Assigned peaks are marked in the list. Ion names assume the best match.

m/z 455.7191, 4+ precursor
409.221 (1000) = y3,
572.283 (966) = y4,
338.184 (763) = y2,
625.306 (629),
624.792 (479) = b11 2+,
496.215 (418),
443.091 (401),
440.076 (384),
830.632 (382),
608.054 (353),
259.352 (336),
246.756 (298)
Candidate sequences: {"AAHEQVM(ox)HSLQYAYR": "weak"}
Observed mass: 1818.847 Da

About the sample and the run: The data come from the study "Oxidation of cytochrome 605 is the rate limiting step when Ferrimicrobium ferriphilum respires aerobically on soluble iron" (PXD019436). The sample was taken from Ferrimicrobium acidiphilum DSM 19497. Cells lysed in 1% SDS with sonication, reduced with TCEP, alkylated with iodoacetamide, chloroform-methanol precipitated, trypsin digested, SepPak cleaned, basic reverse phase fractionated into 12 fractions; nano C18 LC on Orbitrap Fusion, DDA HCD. Sample conditions: strain: DSM 19497; material: cells. Enzyme used for proteolysis: trypsin. The measurements used Orbitrap Fusion as the mass spectrometer and HCD for fragmentation.